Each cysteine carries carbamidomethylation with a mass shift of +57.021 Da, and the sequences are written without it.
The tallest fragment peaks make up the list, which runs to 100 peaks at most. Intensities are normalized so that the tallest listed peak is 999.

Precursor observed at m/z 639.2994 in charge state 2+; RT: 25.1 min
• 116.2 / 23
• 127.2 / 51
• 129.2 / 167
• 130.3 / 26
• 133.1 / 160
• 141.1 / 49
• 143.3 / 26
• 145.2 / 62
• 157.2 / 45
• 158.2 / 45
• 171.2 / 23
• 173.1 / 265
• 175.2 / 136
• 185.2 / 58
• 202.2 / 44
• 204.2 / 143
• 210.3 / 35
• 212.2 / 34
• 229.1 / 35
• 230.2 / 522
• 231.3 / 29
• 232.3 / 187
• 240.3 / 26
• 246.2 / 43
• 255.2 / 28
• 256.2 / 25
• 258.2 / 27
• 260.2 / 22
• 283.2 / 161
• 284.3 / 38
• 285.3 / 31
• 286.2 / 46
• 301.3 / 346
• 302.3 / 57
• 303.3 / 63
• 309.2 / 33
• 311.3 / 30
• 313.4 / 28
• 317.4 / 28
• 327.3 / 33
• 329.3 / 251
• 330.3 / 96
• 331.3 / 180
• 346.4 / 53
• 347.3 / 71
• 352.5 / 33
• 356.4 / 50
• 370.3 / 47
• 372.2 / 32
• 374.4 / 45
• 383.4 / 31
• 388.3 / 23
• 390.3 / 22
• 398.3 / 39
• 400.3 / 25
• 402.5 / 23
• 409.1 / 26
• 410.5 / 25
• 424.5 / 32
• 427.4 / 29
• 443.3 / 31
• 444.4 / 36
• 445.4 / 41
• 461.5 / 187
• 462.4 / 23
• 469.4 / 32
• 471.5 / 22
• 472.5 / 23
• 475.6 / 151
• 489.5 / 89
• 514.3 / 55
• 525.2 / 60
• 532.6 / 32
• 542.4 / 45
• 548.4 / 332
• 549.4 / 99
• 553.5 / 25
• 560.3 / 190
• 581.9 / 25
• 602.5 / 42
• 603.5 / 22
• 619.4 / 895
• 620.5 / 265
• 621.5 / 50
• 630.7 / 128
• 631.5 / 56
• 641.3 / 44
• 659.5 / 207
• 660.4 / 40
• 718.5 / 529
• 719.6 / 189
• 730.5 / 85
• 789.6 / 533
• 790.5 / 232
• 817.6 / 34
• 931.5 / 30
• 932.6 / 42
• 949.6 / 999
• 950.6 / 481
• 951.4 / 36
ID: N[Deamidated]GGVCAVASNTAR
Chance of being right: 0.99
Modifications: deamidation on N1
Formula: C49H84N18O20S
Calculated monoisotopic mass: 1276.5830 Da
Precursor error: +1.0 ppm
Protein: Neurogenic locus notch homolog protein 1 (Notch1, Q01705)
Organism: Mus musculus
Precursor neutral mass: 1276.584 Da
Labelled peaks:
- a2, 145.2
- y1-H2O, 157.2
- b2, 173.1
- y1, 175.2
- a3, 202.2
- b3-H2O, 212.2
- b3, 230.2
- y2, 246.2
- a4 or y6-H2O^2, 301.3
- b4-H2O, 311.3
- b4, 329.3
- y3, 347.3
- y4-NH3, 444.4
- y4, 461.5
- y4 isotope, 462.4
- y9^2, 475.6
- b5, 489.5
- b6-H2O, 542.4
- y5, 548.4
- y5 isotope, 549.4
- b6, 560.3
- y6, 619.4
- y6 isotope, 620.5
- prec-H2O^2, 630.7
- b7-H2O, 641.3
- b7, 659.5
- b7 isotope, 660.4
- y7, 718.5
- y7 isotope, 719.6
- b8, 730.5
- y8, 789.6
- y8 isotope, 790.5
- b9, 817.6
- y9-NH3, 932.6
- y9, 949.6
- y9 isotope, 950.6

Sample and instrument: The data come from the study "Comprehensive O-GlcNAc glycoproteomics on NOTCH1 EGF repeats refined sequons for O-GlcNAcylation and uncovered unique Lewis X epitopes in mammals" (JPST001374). organism=Mus musculus. Experimental condition: genotype: EOGT overexpression. enzyme=trypsin. These are HCD spectra acquired on Orbitrap Fusion. The fragment scans are low resolution (about ±0.5 m/z).